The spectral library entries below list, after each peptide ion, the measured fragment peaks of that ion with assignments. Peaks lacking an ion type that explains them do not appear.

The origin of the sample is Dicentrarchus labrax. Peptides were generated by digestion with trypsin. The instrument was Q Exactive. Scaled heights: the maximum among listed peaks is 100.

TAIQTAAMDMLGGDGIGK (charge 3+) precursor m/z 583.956
129.102|11.72 = y(1)-18
130.086|4.68 = y(1)-17
145.097|9.01 = a(2)
147.113|10.16 = y(1)
171.113|6.09 = int LG
173.092|13.64 = b(2)
186.124|6.57 = y(2)-18
204.134|32.13 = y(2)
242.150|8.14 = int IQ
247.075|10.64 = int MD
286.176|7.26 = b(3)
287.099|6.38 = int GGDG
317.219|5.82 = y(3)
318.112|5.44 = int AMD
372.187|11.59 = int QTAA
374.240|23.44 = y(4)
414.235|6.64 = b(4)
489.268|18.99 = y(5)
497.273|4.73 = b(5)-18
546.288|20.24 = y(6)
568.309|6.51 = b(6)-18
586.319|8.61 = b(6)
603.310|100.00 = y(7)
639.345|11.59 = b(7)-18
657.356|11.44 = b(7)
716.394|25.27 = y(8)
847.437|5.11 = y(9)
903.427|16.03 = b(9)
962.462|4.68 = y(10)
Conf.: very high, 99%

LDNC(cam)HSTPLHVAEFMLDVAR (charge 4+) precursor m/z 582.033
171.113|7.11 = int VA
175.119|34.62 = y(1)
201.124|8.80 = a(2)
229.118|9.80 = b(2)
229.130|12.35 = y(2)-17
246.156|16.89 = y(2)
345.224|63.18 = y(3)
460.251|100.00 = y(4)
573.335|69.38 = y(5)
588.267|29.44 = b(10)^2
637.800|18.37 = b(11)^2
673.317|13.44 = b(12)^2
704.375|10.06 = y(6)
737.841|36.91 = b(13)^2
811.378|13.40 = b(14)^2
828.332|6.93 = b(7)
851.444|6.29 = y(7)
925.383|6.73 = b(8)
980.488|5.26 = y(8)
1038.468|17.30 = b(9)
1051.524|16.47 = y(9)
1175.525|5.49 = b(10)
Conf.: very high, 99%